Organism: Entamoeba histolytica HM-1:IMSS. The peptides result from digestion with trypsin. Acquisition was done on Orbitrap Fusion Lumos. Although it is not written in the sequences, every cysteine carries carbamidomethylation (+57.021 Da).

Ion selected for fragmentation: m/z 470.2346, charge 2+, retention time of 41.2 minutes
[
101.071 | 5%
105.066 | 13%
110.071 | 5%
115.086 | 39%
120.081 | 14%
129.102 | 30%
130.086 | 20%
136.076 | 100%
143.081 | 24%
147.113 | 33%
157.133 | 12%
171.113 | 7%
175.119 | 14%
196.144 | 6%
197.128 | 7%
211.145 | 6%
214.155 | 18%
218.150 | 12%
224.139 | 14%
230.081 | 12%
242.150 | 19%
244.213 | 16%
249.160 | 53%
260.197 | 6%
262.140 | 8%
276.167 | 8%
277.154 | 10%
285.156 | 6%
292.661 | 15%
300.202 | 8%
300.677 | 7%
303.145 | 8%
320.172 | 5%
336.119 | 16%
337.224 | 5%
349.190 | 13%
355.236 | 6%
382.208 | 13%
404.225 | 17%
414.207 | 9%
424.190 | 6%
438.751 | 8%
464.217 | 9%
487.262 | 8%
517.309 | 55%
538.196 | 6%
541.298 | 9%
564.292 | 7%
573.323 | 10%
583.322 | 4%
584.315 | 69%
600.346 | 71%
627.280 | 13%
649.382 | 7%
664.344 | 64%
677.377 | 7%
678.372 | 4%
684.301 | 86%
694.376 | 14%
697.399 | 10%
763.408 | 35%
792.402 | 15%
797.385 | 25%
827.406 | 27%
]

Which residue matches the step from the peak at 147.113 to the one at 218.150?
The two peaks differ by 71.037; this matches alanine (A), residue mass 71.037.

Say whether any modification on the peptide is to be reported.
No modification to report.

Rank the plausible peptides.
AAIGYDMAK [0.99]

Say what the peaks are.
a2 at 115.09 | y1-H2O at 129.10 | y1-NH3 at 130.09 | Y immonium at 136.08 | b2 at 143.08 | y1 at 147.11 | y2 at 218.15 | internal-AIG at 242.15 | internal-GYD at 336.12 | y3 at 349.19 | y4 at 464.22 | y5 at 627.28 | y6 at 684.30 | y7 at 797.39
Apparently also in the isolation window: LYM[Oxidation]LQTR [z=2] - y1 at 175.12 | y2 at 276.17 | b2 at 277.15 | y3 at 404.23 | b3 at 424.19 | y4 at 517.31 | y5 at 664.34 | y6 at 827.41